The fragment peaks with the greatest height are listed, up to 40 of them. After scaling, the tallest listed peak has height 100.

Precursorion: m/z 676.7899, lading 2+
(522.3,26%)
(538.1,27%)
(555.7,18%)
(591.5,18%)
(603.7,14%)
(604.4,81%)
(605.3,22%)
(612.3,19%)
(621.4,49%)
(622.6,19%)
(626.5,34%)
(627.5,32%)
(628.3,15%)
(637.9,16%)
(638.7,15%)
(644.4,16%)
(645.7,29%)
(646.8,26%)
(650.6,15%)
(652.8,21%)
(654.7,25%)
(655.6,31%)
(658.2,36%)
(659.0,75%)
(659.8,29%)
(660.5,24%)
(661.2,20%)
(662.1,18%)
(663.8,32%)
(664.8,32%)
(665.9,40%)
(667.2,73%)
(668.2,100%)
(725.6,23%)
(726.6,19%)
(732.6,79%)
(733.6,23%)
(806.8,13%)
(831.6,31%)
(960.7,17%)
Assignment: DYNEVQGDQER, almost certain, 99%
Modified residues: none | Calculated mass: 1351.5640 Da | Bonds covered: 5 of 10 | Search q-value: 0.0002
Identified fragments:
- 604.4: y5+
- 732.6: y6+
- 831.6: y7+
- 960.7: y8+
- 538.1: y9++
- 522.3: b4+
- 621.4: b5+
- 668.2: parent-H2O++
- 605.3: y5+ isotope
- 733.6: y6+ isotope

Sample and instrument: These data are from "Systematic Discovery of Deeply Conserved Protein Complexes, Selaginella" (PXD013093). Species of origin: Selaginella moellendorffii. Sample details: run type: fraction series; material: green tissue; extract: native protein extract, size exclusion chromatography; fraction: SEC fraction 04. The peptides result from digestion with trypsin. For these measurements the instrument was Orbitrap Fusion Lumos. The fragment scans are low resolution (about ±0.5 m/z).